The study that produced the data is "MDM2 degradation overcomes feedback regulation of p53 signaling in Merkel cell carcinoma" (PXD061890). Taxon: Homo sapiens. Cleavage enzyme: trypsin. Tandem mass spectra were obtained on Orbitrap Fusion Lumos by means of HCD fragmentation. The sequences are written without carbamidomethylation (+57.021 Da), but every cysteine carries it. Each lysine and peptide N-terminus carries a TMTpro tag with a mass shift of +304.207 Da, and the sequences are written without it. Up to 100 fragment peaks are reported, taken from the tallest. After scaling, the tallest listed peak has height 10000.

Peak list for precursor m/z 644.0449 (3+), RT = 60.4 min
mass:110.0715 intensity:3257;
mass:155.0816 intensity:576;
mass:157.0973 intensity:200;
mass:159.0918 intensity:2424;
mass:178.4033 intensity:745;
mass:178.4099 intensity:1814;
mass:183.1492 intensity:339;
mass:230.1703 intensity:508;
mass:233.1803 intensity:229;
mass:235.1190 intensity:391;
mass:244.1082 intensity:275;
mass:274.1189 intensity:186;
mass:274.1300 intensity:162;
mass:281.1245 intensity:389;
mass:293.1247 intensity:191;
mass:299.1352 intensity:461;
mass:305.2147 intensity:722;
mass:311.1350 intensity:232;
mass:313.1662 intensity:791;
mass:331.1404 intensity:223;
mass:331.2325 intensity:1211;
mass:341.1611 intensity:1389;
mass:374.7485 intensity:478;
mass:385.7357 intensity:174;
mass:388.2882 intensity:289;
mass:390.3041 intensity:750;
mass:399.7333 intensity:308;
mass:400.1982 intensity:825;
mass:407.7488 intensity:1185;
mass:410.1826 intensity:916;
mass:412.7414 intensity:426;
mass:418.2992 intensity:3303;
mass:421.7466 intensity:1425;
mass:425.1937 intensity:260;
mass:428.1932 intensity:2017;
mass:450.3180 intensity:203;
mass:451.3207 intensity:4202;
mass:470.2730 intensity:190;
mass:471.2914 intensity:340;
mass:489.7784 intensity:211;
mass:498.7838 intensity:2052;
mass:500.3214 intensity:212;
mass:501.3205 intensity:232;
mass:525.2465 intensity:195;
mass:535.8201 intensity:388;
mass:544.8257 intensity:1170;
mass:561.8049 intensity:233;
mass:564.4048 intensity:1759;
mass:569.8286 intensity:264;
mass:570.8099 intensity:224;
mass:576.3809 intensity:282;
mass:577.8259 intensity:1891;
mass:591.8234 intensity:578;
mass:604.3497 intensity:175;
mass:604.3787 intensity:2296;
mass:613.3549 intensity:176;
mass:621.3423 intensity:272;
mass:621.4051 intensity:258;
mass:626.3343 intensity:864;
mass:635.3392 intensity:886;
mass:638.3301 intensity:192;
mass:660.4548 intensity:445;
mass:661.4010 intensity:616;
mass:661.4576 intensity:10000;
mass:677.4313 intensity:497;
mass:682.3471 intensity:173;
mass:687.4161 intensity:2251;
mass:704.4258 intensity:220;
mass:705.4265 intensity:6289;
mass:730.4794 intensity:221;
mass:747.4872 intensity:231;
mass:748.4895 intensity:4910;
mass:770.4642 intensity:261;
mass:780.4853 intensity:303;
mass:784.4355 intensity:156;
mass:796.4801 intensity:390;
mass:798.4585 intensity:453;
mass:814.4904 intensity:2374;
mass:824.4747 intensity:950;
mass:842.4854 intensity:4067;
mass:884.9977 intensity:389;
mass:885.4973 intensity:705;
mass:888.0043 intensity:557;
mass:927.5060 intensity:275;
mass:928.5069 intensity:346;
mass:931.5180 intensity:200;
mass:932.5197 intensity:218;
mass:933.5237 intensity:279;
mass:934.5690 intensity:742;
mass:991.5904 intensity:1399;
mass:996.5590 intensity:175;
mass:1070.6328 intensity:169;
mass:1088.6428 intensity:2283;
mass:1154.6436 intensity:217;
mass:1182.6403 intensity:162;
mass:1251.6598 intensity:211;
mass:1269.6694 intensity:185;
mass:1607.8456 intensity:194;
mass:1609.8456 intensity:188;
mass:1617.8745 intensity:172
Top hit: IWTHPGWSPLK
Posterior probability: 99%
Not ruled out: none
Elemental formula: C81[13C]14H142N18[15N]4O20; Share of listed intensity explained: 78%; Organism: Homo sapiens; Order not fixed by the main ion series: none
Fragment ions:
- 110.07: immonium H
- 155.08: internal PG
- 159.09: immonium W
- 235.12: internal HP
- 244.11: internal GW
- 274.12: internal WS
- 305.21: intact tag
- 331.14: internal GWS
- 331.23: y3++
- 341.16: internal PGW
- 374.75: y4++
- 390.30: a1
- 412.74: b4-H2O++
- 418.30: b1
- 421.75: b4++
- 425.19: internal WTH
- 428.19: internal PGWS
- 451.32: y1
- 470.27: b5++
- 489.78: b6-H2O++
- 498.78: b6++
- 525.25: internal PGWSP
- 535.82: y7-H2O++
- 544.83: y7++
- 564.40: y2
- 576.38: a2
- 591.82: b7++
- 604.35: y8-H2O++
- 604.38: b2
- 613.35: y8++
- 626.33: b8-H2O++
- 635.34: b8++
- 638.33: internal PGWSPL
- 661.46: y3
- 677.43: a3
- 687.42: b3-H2O
- 705.43: b3
- 730.48: y4-H2O
- 748.49: y4
- 814.49: a4
- 824.47: b4-H2O
- 842.49: b4
- 934.57: y5
- 991.59: y6
- 996.56: b6
- 1070.63: y7-H2O
- 1088.64: y7
- 1154.64: a7
- 1182.64: b7
- 1251.66: b8-H2O
- 1269.67: b8